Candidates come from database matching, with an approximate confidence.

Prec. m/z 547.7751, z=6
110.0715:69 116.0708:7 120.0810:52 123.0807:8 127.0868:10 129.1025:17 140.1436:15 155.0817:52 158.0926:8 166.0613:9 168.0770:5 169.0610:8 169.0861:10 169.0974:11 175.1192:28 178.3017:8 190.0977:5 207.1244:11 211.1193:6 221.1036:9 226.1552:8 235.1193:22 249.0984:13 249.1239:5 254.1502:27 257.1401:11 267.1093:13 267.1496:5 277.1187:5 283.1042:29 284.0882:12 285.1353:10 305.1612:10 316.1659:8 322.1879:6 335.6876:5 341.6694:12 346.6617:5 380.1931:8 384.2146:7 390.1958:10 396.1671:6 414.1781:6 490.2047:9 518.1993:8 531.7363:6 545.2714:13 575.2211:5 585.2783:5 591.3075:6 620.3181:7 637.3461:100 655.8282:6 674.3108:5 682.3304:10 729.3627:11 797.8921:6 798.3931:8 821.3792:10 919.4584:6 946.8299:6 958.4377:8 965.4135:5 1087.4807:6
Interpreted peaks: 110.07 = immonium H, 120.08 = immonium F, 127.09 = PG-CO internal, 155.08 = PG internal, 158.09 = a2+, 168.08 = b2-H2O+, 169.06 = b2-NH3+, 169.10 = PA internal, 175.12 = y1+, 207.12 = PH-CO internal, 235.12 = PH internal, 249.10 = EH-H2O internal, 249.12 = FE-CO internal, 254.15 = PGV internal, 257.14 = HF-CO internal, 267.11 = EH internal, 277.12 = FE internal, 283.10 = b3-H2O+, 284.09 = b3-NH3+, 285.14 = HF internal, 305.16 = y2-NH3+, 316.17 = PAF internal, 322.19 = y2+, 380.19 = LEH internal, 396.17 = EHF-H2O internal, 414.18 = EHF internal, 518.20 = b5-NH3+, 575.22 = b6-NH3+, 591.31 = y10++, 620.32 = y5-NH3+, 637.35 = y5+, 655.83 = y11++, 682.33 = PHGKFD internal, 729.36 = y12++, 797.89 = y13++, 798.39 = y13++ 13C, 965.41 = b9-NH3+
Suggested sequence: QGDPHGKFDLPPGVLEHFETATRDPAFFR
Confidence: 90%
Close rivals: none in contention
Elemental formula: C150H217N41O43
Calculated monoisotopic mass: 3280.6054 Da
Neutral mass: 3280.607 Da
Residues whose order the peaks leave open: Q1-E16, T20-D24, P25-F27

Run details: Sample source (organism): Scylla paramamosain. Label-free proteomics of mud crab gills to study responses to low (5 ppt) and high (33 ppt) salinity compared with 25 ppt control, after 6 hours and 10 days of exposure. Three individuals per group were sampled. Gill proteins extracted with 8 M urea and sonication, cleaned up, separated by SDS-PAGE in five fractions, in-gel trypsin digestion, fractions pooled; C18 nanoLC with 194 min gradient on Orbitrap Fusion Lumos, DDA HCD; MaxQuant LFQ. The proteins underwent trypsin digestion. Spectra were acquired by HCD fragmentation; the instrument was Orbitrap Fusion Lumos.